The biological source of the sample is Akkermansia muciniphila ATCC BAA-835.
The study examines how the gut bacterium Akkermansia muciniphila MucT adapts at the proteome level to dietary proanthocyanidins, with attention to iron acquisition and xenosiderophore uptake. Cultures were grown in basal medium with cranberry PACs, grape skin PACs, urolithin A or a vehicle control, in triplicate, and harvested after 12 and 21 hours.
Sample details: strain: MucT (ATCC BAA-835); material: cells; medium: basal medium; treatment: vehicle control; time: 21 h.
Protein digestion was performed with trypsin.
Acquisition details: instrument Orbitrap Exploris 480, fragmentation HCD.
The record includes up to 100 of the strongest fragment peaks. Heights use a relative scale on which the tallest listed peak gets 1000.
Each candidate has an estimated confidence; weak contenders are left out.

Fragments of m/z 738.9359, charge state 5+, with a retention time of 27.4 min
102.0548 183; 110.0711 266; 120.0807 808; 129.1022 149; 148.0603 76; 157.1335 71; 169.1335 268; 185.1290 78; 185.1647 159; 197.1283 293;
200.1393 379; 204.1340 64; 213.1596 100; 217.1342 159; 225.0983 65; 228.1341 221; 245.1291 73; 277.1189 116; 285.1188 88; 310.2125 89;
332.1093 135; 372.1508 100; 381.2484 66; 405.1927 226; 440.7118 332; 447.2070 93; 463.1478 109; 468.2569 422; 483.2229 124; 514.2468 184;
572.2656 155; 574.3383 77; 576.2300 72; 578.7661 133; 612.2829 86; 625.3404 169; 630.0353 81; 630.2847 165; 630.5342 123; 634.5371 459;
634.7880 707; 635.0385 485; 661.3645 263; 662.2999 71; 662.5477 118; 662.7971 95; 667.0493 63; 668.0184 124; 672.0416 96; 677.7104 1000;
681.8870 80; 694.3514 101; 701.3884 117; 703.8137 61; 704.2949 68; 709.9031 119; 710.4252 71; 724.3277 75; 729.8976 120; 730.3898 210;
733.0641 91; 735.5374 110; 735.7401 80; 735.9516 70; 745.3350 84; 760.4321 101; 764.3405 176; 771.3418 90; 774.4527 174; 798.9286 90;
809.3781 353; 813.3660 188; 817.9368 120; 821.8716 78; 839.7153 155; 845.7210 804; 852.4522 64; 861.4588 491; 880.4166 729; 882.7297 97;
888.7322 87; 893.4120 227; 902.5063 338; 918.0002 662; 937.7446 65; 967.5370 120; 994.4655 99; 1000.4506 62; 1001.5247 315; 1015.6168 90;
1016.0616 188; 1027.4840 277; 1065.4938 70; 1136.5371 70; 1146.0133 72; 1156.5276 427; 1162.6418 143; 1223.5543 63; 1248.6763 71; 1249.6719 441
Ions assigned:
  148.0603 y1
  285.1188 y2
  372.1508 y3
  572.2656 y5
  893.4120 y8
  447.2070 y8^2
  994.4655 y9
  1065.4938 y10
  1136.5371 y11
  1223.5543 y12
  612.2829 y12^2
  724.3277 y14^2
  483.2229 y14^3
  745.3350 y20^3
  1146.0133 y21^2
  764.3405 y21^3
  813.3660 y22^3
  845.7210 y23^3
  888.7322 y24^3
  937.7446 y25^3
  468.2569 b4
  694.3514 b6
  809.3781 b7
  405.1927 b7^2
  880.4166 b8
  440.7118 b8^2
  1027.4840 b9
  514.2468 b9^2
  1156.5276 b10
  578.7661 b10^2
  735.5374 parent-17^5
  102.0548 immonium E
  110.0711 immonium H
  120.0807 immonium F
  735.7401 parent-17^5 M+1
Sequence: RPVDPEDAFEPFGWEKNNDSHSAATPSHSISHE (very strong, 99%)
Formula: C160H228N46O56; Calculated mass: 3689.6407 Da; Matched intensity: 39%; Backbone bonds with an ion: 19 of 32; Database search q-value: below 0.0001; From protein: Amino acid permease-associated region (Amuc_0037, B2UL95); Taxon: Akkermansia muciniphila; Precursor neutral mass: 3689.643 Da; Order not shown by the fragments: R1-D4, P5-E6, W14-D19, S20-H21, P26-H28, S29-I30
Probable co-eluting peptide: SEDMIQISGTVAAR, charge 2, m/z 739.37; its peaks: b3 332.1093, b4 463.1478, b5 576.2300, y7 661.3645, b6 704.2949, y9 902.5063